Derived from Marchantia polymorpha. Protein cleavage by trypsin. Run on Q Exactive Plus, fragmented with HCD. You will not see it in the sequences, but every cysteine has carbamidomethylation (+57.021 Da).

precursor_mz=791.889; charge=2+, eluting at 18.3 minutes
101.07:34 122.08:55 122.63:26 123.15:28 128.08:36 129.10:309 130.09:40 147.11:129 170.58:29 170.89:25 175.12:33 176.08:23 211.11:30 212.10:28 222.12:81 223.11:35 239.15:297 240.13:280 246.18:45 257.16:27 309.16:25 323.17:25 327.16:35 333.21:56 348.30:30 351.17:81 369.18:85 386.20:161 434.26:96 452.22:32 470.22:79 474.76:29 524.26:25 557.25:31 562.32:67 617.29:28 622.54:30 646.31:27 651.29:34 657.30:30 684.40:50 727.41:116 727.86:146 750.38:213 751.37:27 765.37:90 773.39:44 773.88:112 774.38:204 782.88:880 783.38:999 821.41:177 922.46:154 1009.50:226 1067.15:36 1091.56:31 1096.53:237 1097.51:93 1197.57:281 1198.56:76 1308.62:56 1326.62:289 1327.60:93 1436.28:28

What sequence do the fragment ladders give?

The precursor m/z of 791.889 at charge 2+ translates to a neutral mass of 1581.763 Da.

y-ion ladder, read starting at the C-terminus, from H2O plus a proton (19.018):
y1 147.11: +128.09 = K
y2 246.18: +99.07 = V
y3 333.21: +87.03 = S
y4 434.26: +101.05 = T
y5 562.32: +128.06 = Q
y7 750.38: +188.06 = a gap, perhaps G + M, or S + T
y8 821.41: +71.03 = A
y9 922.46: +101.05 = T
y10 1009.50: +87.04 = S
y11 1096.53: +87.03 = S
y12 1197.57: +101.04 = T
y13 1326.62: +129.05 = E
Interval from the last y ion to the full peptide (MH+): 256.15 = a gap, perhaps K + Q

b ions read from the N-terminal end; the starting point is a proton (1.007):
b2 257.16: +256.15 = a gap, perhaps K + Q
b3 386.20: +129.04 = E

Combined: <gap 256.15>ETSSTA<gap 188.06>QTSVK. These steps give only the mass of each gap.

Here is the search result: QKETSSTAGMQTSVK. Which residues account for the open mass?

- QK: calculated 256.154, observed 256.15
- GM: calculated 188.062, observed 188.06
Whole peptide: calculated 1581.767 Da, measured 1581.763.

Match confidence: 99%
Ions assigned:
- 147.11: y1
- 246.18: y2
- 333.21: y3
- 434.26: y4
- 562.32: y5
- 750.38: y7
- 821.41: y8
- 922.46: y9
- 1009.50: y10
- 1096.53: y11
- 1197.57: y12
- 1326.62: y13
- 727.86: y14++
- 257.16: b2
- 386.20: b3
- 129.10: y1-H2O
- 130.09: y1-NH3
- 239.15: b2-H2O
- 240.13: b2-NH3
- 369.18: b3-NH3
- 470.22: b4-NH3
- 557.25: b5-NH3
- 101.07: a1
- 782.88: prec-H2O++
- 783.38: prec-NH3++